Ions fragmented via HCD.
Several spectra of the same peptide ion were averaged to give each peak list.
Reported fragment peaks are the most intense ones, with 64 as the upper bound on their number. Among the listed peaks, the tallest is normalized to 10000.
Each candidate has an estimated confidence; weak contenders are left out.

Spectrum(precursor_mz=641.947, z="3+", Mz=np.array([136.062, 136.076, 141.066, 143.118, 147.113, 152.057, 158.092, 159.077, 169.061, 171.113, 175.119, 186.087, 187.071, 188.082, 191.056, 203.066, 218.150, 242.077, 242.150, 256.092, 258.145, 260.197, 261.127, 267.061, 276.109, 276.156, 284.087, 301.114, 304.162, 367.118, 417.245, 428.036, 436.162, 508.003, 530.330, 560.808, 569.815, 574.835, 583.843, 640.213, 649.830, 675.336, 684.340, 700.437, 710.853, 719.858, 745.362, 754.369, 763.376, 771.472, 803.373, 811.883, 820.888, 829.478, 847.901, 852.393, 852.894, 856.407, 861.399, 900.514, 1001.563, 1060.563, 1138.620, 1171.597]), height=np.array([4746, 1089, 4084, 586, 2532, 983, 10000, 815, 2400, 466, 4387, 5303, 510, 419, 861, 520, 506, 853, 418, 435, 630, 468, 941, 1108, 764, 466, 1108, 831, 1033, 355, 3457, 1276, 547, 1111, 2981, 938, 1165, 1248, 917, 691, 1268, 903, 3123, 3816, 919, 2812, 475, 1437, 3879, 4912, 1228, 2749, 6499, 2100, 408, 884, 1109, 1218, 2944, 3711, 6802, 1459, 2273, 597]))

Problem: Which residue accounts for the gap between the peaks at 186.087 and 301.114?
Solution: gap=115.027; residue=aspartate (D); residue mass=115.027

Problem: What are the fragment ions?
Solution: 175.119 (y1+), 304.162 (y2+), 417.245 (y3+), 530.330 (y4+), 700.437 (y6+), 771.472 (y7+), 900.514 (y8+), 1001.563 (y9+), 1138.620 (y10+), 569.815 (y10++), 649.830 (y11++), 186.087 (b2+), 301.114 (b3+), 560.808 (y10-H2O++), 684.340 (y12-H3PO4++), 719.858 (y13-H3PO4++), 763.376 (y14-H3PO4++), 820.888 (y15-H3PO4++), 856.407 (y16-H3PO4++), 169.061 (b2-NH3+), 284.087 (b3-NH3+), 158.092 (a2+), 141.066 (int(SA-H2O)), 143.118 (int(GL-CO)), 159.077 (int(SA)), 171.113 (int(GL)), 187.071 (int(AD)), 203.066 (int(DS)), 242.150 (int(AGL))

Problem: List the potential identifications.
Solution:
- NADSAS[Phospho]C[Carbamidomethyl]HTEAGLILER, secure